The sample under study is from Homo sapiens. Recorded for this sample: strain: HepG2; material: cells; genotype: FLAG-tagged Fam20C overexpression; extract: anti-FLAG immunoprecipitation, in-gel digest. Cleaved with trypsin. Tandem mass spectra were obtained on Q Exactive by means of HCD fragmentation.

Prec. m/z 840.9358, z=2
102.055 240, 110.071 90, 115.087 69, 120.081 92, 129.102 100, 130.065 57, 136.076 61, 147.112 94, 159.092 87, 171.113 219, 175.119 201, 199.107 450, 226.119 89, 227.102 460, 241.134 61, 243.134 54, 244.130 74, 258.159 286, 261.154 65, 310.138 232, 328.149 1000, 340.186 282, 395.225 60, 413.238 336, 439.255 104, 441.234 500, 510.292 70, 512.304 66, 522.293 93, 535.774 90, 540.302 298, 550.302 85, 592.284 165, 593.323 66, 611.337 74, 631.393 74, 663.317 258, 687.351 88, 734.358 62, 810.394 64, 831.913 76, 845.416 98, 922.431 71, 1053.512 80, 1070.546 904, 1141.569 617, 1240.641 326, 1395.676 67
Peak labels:
ion	m/z
immonium E	102.055
immonium H	110.071
immonium F	120.081
y1-H2O	129.102
y1	147.112
a2	171.113
b2	199.107
int. PQ	226.119
int. PE	227.102
int. EI	243.134
y2-NH3	244.130
y2	261.154
b3-H2O	310.138
b3	328.149
int. PEI	340.186
a4	413.238
int. PEIV	439.255
b4	441.234
int. PEIVA	510.292
a5	512.304
b5-H2O	522.293
y10 2+	535.774
b5	540.302
y5	550.302
int. PQSAHA	592.284
b6-H2O	593.323
b6	611.337
y6	687.351
y8	845.416
y10-NH3	1053.512
y10	1070.546
y11	1141.569
y12	1240.641
Best candidate: TPEIVAPQSAHAAFNK (prob. 99%)
Formula: C75H117N21O23; Calculated monoisotopic mass: 1679.8631 Da; Backbone bonds with an ion: 10 of 15; Protein: Sphingosine-1-phosphate lyase 1 (SGPL1, O95470); Position in protein: 232-247; Neutral mass: 1679.857 Da; Order not fixed by the main ion series: T1-P2, P7-Q8, S9-A10, A12-F14